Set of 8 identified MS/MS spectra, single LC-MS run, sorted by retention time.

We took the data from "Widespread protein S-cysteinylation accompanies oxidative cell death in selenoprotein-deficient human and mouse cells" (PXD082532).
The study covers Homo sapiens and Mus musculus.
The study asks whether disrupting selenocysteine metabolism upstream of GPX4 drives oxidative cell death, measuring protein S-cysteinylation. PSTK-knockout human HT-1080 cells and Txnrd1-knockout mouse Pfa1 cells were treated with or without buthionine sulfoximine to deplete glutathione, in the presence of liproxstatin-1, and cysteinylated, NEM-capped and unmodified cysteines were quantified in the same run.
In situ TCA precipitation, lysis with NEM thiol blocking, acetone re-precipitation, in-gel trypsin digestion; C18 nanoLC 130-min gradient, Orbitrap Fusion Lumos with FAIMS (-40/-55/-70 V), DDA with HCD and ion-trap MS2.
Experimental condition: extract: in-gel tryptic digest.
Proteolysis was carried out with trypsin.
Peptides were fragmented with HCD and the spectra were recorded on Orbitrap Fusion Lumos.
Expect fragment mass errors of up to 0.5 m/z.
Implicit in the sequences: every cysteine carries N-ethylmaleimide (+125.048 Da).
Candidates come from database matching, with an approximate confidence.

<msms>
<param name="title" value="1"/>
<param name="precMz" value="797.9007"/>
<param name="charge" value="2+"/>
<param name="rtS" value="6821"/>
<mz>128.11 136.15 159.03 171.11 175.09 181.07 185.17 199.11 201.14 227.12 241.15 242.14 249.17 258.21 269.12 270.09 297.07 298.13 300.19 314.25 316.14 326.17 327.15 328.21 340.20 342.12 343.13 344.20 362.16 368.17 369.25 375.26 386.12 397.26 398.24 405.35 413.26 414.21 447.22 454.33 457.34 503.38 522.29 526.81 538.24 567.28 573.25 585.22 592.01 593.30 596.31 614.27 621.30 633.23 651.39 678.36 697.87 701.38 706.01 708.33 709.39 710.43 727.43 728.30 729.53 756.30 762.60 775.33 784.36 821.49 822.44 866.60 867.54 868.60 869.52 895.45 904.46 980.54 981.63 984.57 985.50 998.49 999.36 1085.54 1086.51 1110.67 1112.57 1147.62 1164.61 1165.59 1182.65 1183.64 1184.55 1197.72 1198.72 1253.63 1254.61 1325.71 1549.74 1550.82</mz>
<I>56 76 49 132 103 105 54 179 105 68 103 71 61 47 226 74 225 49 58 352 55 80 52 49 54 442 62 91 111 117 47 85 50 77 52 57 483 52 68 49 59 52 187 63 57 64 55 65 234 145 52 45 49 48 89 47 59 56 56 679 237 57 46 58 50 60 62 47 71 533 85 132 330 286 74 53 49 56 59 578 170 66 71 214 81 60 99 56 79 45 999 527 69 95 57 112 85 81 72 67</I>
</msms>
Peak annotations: 1182.65 y10, 708.33 y6, 984.57 y8, 821.49 y7, 1183.64 y10 13C, 413.26 b3, 342.12 b2, 314.25 a2, 709.39 y6 13C, 592.01 y10(2+), 1085.54 y9, 522.29 y4, 985.50 y8 13C, 593.30 b5-H2O, 1253.63 y11, 201.14 a1, 175.09 y1, 651.39 y5, 1254.61 y11 13C, 822.44 y7 13C, 375.26 y3, 1086.51 y9 13C, 1164.61 y10-H2O, 136.15 immonium Y, 756.30 b6-H2O, 414.21 b3 13C, 633.23 y5-H2O
Sequences that fit: {"CLAPTYLGEFSLR": "firm"}
Precursor mass error: +0.5 ppm

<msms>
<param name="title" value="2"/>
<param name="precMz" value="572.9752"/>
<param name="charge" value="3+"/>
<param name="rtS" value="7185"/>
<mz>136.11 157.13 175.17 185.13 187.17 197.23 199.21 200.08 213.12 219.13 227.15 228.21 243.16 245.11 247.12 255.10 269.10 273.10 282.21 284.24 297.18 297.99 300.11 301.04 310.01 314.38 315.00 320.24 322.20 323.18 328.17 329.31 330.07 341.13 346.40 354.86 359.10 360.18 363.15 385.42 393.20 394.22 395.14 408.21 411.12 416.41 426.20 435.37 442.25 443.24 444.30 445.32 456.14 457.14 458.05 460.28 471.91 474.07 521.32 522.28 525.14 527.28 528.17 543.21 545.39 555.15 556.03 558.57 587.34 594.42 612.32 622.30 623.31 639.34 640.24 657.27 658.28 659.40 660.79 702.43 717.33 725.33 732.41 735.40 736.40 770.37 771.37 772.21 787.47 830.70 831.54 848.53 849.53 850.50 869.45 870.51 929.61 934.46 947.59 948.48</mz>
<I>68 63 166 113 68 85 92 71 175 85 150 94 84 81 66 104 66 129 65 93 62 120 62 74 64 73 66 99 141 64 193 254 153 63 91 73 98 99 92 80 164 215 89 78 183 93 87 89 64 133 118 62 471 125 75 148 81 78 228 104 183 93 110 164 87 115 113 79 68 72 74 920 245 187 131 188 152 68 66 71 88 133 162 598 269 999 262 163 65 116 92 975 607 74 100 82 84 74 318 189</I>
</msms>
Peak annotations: 770.37 b6, 848.53 y7, 622.30 y5, 849.53 y7 13C, 735.40 y6, 456.14 b3, 947.59 y8, 736.40 y6 13C, 771.37 b6 13C, 623.31 y5 13C, 521.32 y4, 328.17 b2, 948.48 y8 13C, 657.27 b5, 175.17 y1, 393.20 y3, 543.21 b4, 322.20 y2, 457.14 b3 13C, 522.28 y4 13C, 869.45 b7, 435.37 b7(2+), 197.23 y3(2+), 157.13 y1-H2O, 300.11 a2
Sequences that fit: {"CVQSNIVLLTQAFR": "firm"}
Precursor mass error: +0.5 ppm

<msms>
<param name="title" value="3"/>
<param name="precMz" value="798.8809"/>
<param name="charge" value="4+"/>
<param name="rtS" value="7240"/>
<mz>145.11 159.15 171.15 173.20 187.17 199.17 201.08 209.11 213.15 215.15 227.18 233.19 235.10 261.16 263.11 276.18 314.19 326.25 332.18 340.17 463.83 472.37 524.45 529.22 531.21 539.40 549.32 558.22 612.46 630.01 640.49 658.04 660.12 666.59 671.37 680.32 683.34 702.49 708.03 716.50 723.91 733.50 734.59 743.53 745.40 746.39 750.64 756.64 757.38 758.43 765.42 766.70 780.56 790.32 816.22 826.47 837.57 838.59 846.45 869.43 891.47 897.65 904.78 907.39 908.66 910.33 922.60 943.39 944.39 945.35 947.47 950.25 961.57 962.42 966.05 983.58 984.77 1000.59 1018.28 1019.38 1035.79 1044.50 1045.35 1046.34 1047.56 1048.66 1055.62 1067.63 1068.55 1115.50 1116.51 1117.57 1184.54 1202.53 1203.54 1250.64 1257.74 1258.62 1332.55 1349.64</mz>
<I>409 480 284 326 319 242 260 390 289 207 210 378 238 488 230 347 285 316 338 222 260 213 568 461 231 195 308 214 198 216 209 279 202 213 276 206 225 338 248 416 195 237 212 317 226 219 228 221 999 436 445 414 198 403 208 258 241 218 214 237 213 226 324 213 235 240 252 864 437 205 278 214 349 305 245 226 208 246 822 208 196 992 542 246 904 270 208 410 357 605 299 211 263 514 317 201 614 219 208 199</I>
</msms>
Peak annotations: 757.38 y5, 1044.50 y7, 943.39 y6, 1115.50 y8, 1045.35 y7 13C, 1202.53 y9, 159.15 immonium W, 529.22 y4, 944.39 y6 13C, 758.43 y5 13C, 716.50 b14(2+), 145.11 a2, 173.20 b2, 1203.54 y9 13C, 1116.51 y8 13C, 947.47 b9, 1184.54 y9-H2O, 922.60 b18(2+), 1000.59 b10-H2O, 558.22 y8(2+), 472.37 y3 or y6(2+), 1332.55 y10-NH3 or b24(2+), 660.12 b13(2+), 1349.64 y10
Sequences that fit: {"TAFQEALDAAGDKLVVVDFSATWCGPCK": "firm"}
Precursor mass error: +0.0 ppm; Source protein: Thioredoxin (TXN, P10599)

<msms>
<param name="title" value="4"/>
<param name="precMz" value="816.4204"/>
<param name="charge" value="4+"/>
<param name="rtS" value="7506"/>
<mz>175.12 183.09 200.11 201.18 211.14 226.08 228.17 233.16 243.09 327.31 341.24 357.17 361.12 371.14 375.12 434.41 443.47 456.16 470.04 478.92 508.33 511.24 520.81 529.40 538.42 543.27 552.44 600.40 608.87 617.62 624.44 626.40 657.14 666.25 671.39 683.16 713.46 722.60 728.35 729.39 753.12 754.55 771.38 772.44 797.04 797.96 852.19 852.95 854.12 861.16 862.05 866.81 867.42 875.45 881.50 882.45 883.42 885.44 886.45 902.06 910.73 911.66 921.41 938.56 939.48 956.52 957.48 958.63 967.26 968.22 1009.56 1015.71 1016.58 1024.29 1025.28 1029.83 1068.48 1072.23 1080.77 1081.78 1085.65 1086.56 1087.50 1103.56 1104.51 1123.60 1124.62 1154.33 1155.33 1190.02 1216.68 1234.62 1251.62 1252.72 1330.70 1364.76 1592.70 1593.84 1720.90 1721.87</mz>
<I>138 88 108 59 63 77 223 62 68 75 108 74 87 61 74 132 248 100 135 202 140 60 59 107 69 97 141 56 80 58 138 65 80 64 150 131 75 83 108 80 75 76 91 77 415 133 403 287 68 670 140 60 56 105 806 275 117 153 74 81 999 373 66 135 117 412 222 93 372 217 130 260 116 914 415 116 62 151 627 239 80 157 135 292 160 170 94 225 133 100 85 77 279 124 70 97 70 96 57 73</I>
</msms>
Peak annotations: 910.73 y14(2+), 1024.29 y16(2+), 881.50 y7, 861.16 y13(2+), 1080.77 y17(2+), 797.04 y12(2+), 956.52 b9, 852.19 y13-H2O(2+), 967.26 y15(2+), 1103.56 b10, 1251.62 y10, 882.45 y7 13C, 443.47 b8(2+), 1154.33 y18(2+), 957.48 b9 13C, 478.92 b9(2+), 1123.60 y9, 1104.51 b10 13C, 1086.56 b10-NH3, 885.44 b8, 671.39 y5, 552.44 b10(2+), 508.33 y4, 175.12 y1, 624.44 b6-H2O, 938.56 b9-H2O, 1087.50 b10-NH3 13C, 683.16 y16(3+) or y11(2+), 1009.56 y8, 1252.72 y10 13C, 529.40 b5, 1190.02 y19(2+), 1364.76 y11, 1124.62 y9 13C, 771.38 b7, 361.12 y3, 1216.68 b11, 722.60 b13(2+), 608.87 b11(2+), 1085.65 b10-H2O, 1234.62 y10-NH3, 713.46 b13-H2O(2+), 886.45 b8 13C, 357.17 b3, 1721.87 y13 13C, 1330.70 b12, 1592.70 y12, 626.40 y10(2+), 211.14 b2-H2O, 511.24 b5-H2O, 1720.90 y13, 867.42 b8-H2O
Sequences that fit: {"EVKGDLENAFLNLVQCIQNKPLYFADR": "firm"}
Precursor mass error: +1.0 ppm

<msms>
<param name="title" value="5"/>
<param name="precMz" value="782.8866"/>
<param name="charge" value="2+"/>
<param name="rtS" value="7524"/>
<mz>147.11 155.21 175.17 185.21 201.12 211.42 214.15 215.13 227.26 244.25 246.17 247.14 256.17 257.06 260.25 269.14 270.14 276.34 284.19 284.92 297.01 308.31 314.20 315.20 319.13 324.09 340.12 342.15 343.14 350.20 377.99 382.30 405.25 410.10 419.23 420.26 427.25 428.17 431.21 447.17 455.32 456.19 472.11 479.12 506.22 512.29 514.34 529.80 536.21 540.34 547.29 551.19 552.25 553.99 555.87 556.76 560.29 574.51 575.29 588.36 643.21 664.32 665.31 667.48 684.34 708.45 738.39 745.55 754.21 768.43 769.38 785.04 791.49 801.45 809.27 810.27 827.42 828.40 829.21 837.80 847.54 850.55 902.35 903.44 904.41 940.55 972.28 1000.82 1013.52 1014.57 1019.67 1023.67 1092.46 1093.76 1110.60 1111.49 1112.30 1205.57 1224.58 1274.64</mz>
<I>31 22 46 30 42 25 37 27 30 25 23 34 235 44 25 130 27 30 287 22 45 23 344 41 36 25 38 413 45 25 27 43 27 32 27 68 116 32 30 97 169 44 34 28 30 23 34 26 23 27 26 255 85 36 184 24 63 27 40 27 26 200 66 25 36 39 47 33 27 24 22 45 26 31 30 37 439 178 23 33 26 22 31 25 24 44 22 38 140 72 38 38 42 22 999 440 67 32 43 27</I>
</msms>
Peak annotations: 1110.60 y9, 1111.49 y9 13C, 827.42 y7, 342.15 b2, 314.20 a2, 551.19 y5, 664.32 y6, 555.87 y9(2+), 828.40 y7 13C, 455.32 b3, 1013.52 y8, 427.25 a3, 1014.57 b7, 420.26 y4, 665.31 y6 13C, 738.39 b5, 175.17 y1, 456.19 b3 13C, 201.12 a1, 214.15 y2-H2O, 319.13 y3
Sequences that fit: {"CIIPWYIMTSGR": "firm"}
Precursor mass error: +0.5 ppm; Source protein: UDP-N-acetylhexosamine pyrophosphorylase (UAP1, Q16222)

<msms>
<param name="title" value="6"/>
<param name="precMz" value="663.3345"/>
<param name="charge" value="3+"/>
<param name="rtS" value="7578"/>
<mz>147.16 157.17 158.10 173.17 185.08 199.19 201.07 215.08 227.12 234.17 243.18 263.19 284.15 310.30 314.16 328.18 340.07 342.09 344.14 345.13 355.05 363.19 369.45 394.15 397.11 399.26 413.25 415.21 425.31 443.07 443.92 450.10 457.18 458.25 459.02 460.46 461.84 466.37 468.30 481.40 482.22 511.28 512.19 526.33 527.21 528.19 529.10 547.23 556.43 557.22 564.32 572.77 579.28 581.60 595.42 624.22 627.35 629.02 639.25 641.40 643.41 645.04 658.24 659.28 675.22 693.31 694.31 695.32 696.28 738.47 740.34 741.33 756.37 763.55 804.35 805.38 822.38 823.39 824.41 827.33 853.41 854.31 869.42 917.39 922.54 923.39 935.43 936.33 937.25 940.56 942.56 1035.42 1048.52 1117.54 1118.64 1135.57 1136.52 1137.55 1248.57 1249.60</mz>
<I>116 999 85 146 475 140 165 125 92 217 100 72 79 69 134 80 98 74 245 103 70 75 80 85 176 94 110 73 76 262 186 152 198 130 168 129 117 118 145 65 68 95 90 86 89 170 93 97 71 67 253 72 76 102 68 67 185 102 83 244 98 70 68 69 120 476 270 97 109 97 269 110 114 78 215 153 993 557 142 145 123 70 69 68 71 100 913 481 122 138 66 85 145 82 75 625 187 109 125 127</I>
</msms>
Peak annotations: 157.17 a2, 822.38 y7, 935.43 y8, 1135.57 y10, 823.39 y7 13C, 936.33 y8 13C, 693.31 y6, 185.08 b2, 694.31 y6 13C, 740.34 b6, 564.32 y5, 234.17 y2, 804.35 y7-H2O or b14-H2O(2+), 1136.52 y10 13C, 627.35 b5, 450.10 y4, 468.30 y8(2+), 1048.52 y9, 940.56 b8, 1248.57 y11, 461.84 b8-H2O(2+), 147.16 y1, 741.33 b6 13C, 547.23 y5-NH3, 399.26 b4, 527.21 b9(2+), 284.15 b3, 363.19 y3, 922.54 b8-H2O
Sequences that fit: {"AIVDCIISIIEENSESK": "firm"}
Precursor mass error: -0.2 ppm

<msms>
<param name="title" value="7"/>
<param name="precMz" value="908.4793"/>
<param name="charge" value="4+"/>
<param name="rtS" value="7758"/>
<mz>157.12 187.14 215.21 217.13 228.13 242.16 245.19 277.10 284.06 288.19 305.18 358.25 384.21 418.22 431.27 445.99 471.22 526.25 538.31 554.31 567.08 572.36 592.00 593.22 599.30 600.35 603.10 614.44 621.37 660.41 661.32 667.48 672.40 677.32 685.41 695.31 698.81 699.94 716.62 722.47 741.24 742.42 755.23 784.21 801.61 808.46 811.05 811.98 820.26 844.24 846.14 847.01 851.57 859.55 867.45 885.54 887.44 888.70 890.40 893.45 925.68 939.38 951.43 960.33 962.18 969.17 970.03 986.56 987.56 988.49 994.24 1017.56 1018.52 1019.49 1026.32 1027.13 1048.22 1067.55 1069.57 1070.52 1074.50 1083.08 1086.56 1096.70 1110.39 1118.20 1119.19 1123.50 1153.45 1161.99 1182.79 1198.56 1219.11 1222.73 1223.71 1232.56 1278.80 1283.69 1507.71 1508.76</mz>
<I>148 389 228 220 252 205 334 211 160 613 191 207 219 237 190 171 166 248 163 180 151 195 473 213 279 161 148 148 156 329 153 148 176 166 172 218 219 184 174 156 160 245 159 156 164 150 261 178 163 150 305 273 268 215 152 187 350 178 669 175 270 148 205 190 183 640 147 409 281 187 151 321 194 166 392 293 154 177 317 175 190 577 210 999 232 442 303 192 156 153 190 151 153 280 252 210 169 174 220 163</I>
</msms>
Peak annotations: 890.40 y16(2+), 969.17 y18(2+), 288.19 y2, 1118.20 y21(2+), 986.56 y9, 1026.32 y19(2+), 187.14 a2, 887.44 y8, 660.41 y6, 987.56 y9 13C, 1222.73 y11, 925.68 y17(2+), 811.05 y14(2+), 1223.71 y11 13C, 215.21 b2, 1507.71 y13, 572.36 b5, 431.27 a4, 554.31 b5-H2O, 1283.69 b11, 685.41 b6, 1508.76 y13 13C, 661.32 y6 13C, 157.12 y1-H2O, 667.48 b6-H2O
Sequences that fit: {"LTPFIIQENLNLALNSASAIGCHVVNIGAEDLR": "firm"}
Precursor mass error: +0.1 ppm

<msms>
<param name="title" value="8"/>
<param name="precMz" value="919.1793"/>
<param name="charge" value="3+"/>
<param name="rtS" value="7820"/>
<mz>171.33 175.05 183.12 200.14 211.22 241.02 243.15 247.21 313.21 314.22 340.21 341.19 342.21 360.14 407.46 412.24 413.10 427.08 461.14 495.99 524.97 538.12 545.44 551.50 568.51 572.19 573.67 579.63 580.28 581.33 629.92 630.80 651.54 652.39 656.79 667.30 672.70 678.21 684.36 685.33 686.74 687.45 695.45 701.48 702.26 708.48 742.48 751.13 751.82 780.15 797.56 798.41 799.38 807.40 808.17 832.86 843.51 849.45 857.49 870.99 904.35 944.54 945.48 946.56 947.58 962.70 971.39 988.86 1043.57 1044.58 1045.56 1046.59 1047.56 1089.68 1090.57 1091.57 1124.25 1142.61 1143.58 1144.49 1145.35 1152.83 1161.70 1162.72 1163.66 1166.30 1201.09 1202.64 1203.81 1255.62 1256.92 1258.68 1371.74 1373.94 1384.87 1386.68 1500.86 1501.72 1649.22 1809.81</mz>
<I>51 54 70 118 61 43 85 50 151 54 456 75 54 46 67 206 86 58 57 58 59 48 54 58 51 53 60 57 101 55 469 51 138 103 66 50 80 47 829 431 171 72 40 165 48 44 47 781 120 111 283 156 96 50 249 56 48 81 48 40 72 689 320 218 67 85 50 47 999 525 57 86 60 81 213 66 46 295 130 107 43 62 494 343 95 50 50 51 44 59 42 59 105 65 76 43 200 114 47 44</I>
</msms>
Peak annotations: 1043.57 y8, 684.36 y5, 751.13 b14(2+), 944.54 y7, 1044.58 y8 13C, 1161.70 b11, 629.92 b12(2+), 685.33 y5 13C, 1162.72 b11 13C, 945.48 y7 13C, 1142.61 y9, 797.56 y6, 412.24 b4, 1500.86 b14, 686.74 b13(2+), 798.41 y6 13C, 313.21 b3, 1143.58 y9 13C, 200.14 b2, 1501.72 b14 13C, 1371.74 b13, 1046.59 b10, 962.70 y16(2+), 1384.87 y11, 183.12 b2-NH3, 947.58 b9, 1047.56 b10 13C, 1258.68 b12, 1255.62 y10, 175.05 y1, 667.30 y5-NH3, 807.40 b15(2+), 695.45 b7
Sequences that fit: {"AQLVVIAHDVDPIELVVFLPALCR": "firm"}
Precursor mass error: +0.7 ppm